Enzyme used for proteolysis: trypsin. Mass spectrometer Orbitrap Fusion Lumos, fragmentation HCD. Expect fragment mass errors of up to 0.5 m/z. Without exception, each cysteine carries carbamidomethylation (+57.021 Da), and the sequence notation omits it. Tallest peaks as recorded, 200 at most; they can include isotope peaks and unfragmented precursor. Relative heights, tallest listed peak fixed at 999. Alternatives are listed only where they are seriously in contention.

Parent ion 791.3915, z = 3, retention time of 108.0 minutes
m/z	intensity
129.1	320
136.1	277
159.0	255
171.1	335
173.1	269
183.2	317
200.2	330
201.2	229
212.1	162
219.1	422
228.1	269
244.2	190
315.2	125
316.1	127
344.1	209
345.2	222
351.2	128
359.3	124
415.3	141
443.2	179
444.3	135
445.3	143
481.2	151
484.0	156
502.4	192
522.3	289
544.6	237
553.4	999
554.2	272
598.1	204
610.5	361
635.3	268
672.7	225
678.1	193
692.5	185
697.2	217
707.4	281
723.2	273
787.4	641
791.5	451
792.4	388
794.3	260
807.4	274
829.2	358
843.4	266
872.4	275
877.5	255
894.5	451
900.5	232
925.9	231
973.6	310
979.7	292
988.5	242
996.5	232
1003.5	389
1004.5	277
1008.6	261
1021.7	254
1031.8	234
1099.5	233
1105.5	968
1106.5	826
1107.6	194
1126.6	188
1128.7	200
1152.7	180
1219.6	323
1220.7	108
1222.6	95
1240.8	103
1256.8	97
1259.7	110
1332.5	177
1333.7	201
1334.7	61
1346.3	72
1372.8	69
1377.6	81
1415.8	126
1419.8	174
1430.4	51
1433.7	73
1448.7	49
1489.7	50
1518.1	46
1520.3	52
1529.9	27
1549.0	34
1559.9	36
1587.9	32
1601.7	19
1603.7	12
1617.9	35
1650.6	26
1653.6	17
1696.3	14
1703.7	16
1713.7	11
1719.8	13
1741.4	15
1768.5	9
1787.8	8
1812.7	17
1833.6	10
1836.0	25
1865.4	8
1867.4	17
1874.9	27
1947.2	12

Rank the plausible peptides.
* DMPVFTYVSINPNSGDIYALR, high

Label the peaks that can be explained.
136.1 [immonium Y] | 219.1 [a2] | 316.1 [a3] | 344.1 [b3] | 359.3 [y3] | 443.2 [b4] | 522.3 [y4] | 553.4 [y10(2+)] | 610.5 [y11(2+)] | 635.3 [y5] | 807.4 [y7] | 877.5 [y8-NH3] | 894.5 [y8] | 925.9 [b17(2+)] | 1008.6 [y9] | 1099.5 [b20(2+)] | 1105.5 [y10] | 1106.5 [y10 iso1] | 1219.6 [y11] | 1220.7 [y11 iso1] | 1419.8 [y13]

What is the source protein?
Protocadherin-19 (Pcdh19, Q80TF3), residues 499 to 519.

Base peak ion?
mz=553.4; ion=y10(2+); description=the last 10 residues (PNSGDIYALR), charge 2+